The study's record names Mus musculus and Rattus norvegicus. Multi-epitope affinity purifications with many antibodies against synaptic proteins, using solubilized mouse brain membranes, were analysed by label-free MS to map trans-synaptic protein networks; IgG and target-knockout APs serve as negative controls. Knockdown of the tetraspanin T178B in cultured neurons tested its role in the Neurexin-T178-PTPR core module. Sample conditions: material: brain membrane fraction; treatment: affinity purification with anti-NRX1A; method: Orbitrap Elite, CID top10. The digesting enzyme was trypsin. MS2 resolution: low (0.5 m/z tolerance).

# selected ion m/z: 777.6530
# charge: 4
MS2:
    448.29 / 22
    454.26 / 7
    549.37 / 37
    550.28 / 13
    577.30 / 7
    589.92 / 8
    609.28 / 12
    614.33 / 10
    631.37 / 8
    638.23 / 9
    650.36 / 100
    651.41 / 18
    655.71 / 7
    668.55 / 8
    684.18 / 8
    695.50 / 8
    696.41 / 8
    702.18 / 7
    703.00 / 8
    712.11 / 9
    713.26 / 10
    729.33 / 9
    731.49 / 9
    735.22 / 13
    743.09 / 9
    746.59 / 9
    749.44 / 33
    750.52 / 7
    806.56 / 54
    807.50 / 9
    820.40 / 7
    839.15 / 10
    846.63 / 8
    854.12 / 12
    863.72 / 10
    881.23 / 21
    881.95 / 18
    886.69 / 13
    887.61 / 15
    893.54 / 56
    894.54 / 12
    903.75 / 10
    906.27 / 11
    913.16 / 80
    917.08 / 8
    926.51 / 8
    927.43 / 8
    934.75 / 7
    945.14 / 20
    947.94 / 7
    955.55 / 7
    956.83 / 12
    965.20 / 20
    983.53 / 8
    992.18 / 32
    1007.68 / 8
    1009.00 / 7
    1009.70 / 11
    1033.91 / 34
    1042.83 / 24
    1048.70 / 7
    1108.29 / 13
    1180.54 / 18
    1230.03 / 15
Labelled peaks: y3 (448.29) | y4 (549.37) | y5 (650.36) | y6 (749.44) | y7 (806.56) | y8 (893.54) | b15^2 (863.72) | b16^2 (913.16) | b17^2 (956.83) | b18^2 (992.18) | b19^2 (1042.83) | b20^2 (1108.29) | a9 (1048.70) | y4 M+1 (550.28) | y5 M+1 (651.41) | y6 M+1 (750.52) | y7 M+1 (807.50) | y8 M+1 (894.54)
Top candidate: (cam)-TLKLTTPTYGDLNHLVSATMSGVTTC(cam)LR - long shot or TLKLTTPTYGD(cam)LNHLVSATMSGVTTC(cam)LR - long shot or TLKLTTPTYGDLNH(cam)LVSATMSGVTTC(cam)LR - long shot
Measured neutral mass: 3106.583 Da